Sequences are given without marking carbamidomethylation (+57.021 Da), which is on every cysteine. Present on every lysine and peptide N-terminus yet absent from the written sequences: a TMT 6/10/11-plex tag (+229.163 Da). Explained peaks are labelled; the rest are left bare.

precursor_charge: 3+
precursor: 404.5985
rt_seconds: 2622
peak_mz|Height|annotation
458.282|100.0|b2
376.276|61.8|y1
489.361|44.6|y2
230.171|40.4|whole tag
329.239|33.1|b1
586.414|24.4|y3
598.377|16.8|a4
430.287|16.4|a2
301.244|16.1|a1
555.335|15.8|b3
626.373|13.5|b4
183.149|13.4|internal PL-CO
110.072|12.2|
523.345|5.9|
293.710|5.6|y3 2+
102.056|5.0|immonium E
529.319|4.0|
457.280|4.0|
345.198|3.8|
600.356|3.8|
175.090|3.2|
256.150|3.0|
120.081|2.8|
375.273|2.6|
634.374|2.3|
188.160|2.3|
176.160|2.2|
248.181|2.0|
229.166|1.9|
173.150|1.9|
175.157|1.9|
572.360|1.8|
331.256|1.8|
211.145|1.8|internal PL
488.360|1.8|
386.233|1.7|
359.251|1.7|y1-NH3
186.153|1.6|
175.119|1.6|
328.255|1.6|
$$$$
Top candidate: VEPAPLK
Est. probability: 0.98
Molecular formula: C51[13C]8H100N10[15N]2O14
Calculated mass: 1210.7691 Da
Error: +3.8 ppm
Share of listed intensity explained: 85%
Bond coverage: 6 of 6
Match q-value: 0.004
Protein match: Titin (Ttn, A2ASS6)
Residues: 12709-12715
Species: Mus musculus
Neutral mass: 1210.774 Da

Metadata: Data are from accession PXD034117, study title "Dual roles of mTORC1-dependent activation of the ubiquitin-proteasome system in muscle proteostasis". Sample origin: Mus musculus. The sample: material: skeletal muscle. The proteins were cleaved with trypsin. Instrument of acquisition: Q Exactive HF.